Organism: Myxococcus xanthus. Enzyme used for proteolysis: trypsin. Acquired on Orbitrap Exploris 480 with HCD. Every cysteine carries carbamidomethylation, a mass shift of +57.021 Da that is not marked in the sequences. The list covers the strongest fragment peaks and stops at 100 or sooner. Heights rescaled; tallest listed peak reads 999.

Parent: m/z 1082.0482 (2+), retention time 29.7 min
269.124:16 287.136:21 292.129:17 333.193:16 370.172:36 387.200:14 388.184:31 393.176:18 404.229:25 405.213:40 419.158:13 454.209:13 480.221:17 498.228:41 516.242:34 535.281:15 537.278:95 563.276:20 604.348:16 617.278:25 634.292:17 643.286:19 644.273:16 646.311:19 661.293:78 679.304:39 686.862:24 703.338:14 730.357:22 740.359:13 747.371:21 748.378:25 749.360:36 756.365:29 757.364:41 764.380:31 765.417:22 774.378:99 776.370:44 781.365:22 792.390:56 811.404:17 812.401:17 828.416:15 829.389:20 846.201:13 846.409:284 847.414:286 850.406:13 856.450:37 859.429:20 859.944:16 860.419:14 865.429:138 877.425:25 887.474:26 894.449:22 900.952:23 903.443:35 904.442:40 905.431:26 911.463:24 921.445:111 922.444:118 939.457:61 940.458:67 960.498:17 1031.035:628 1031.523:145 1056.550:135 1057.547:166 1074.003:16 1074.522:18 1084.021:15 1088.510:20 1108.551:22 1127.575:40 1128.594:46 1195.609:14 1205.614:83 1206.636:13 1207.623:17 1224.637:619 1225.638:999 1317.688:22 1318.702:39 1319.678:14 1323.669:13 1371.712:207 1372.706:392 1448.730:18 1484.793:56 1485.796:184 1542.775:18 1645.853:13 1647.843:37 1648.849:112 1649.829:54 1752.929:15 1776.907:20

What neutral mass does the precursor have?
The m/z less the proton mass (1.00728), all multiplied by 2, is 2162.082 Da.

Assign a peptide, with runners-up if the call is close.
AGTGTQYLFPAPLPPDQYAR (99%)

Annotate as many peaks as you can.
269.124 b4-H2O, 287.136 b4, 370.172 b5-H2O, 388.184 b5, 393.176 int. TQY, 405.213 int. QYL, 498.228 b6-H2O, 516.242 b6, 537.278 y4, 634.292 y5-H2O, 661.293 b7-H2O, 679.304 b7, 749.360 y6, 774.378 b8-H2O, 792.390 b8, 829.389 y7-NH3, 846.409 y7, 847.414 y7 iso1, 911.463 a9, 921.445 b9-H2O, 922.444 b9-H2O iso1, 939.457 b9, 940.458 b9 iso1, 1056.550 y9, 1057.547 y9 iso1, 1127.575 y10, 1206.636 y11-H2O, 1207.623 y11-NH3, 1224.637 y11, 1317.688 b13, 1371.712 y12, 1484.793 y13, 1647.843 y14

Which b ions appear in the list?
b4, b5, b6, b7, b8, b9 and b13.

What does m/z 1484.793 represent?
m/z 1484.793 is identified as y13, representing the last 13 residues (LFPAPLPPDQYAR), charge 1+.

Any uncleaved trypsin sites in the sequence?
No missed cleavages.

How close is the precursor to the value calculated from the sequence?
theoretical_mz=1082.0471; error=+1.0 ppm.